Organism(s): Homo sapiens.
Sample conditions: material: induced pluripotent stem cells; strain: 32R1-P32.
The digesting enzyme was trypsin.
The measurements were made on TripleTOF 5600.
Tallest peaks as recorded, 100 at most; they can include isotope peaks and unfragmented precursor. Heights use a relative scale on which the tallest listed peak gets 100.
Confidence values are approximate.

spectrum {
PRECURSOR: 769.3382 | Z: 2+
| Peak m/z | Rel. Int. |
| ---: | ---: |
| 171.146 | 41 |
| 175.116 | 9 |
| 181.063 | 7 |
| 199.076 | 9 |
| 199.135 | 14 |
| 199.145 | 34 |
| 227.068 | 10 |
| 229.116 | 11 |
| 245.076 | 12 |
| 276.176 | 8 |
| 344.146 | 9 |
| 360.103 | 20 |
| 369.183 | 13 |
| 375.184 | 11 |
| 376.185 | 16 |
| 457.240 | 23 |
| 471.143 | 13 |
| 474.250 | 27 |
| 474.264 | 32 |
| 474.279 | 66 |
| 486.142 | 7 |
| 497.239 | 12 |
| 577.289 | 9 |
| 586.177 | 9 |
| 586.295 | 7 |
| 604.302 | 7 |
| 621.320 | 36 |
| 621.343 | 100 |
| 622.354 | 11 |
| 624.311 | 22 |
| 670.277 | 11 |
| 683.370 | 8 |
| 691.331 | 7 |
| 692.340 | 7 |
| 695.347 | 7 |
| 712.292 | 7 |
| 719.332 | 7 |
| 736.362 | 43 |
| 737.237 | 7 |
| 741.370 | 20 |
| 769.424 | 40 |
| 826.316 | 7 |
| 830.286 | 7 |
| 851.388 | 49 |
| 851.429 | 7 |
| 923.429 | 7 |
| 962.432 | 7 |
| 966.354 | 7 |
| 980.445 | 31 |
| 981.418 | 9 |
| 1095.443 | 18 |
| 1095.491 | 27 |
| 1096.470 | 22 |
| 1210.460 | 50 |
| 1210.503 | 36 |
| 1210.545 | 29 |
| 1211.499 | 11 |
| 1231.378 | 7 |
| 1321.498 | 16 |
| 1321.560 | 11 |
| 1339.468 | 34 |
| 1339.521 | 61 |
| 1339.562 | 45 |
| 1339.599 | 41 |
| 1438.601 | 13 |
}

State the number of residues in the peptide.
The peptide is 13 residues long.

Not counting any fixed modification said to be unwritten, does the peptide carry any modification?
No, nothing to report.

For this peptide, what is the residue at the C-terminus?
Arginine (R).

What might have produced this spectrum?
VVEDDEDDFPTTR, 99%

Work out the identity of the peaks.
621.343 y5; 1339.521 y11; 851.388 y7; 736.362 y6; 171.146 a2; 1210.503 y10; 199.145 b2; 474.264 y4; 980.445 y8; 457.240 y4-NH3; 360.103 internal-EDD; 1095.443 y9; 1321.498 y11-H2O; 1438.601 y12; 245.076 internal-ED; 1211.499 y10+i; 670.277 y11²⁺; 227.068 internal-ED-H2O; 175.116 y1; 344.146 internal-VED; 719.332 y6-NH3; 604.302 y5-NH3; 962.432 y8-H2O

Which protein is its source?
Ceramide transfer protein (CERT1, Q9Y5P4), residues 199 to 211.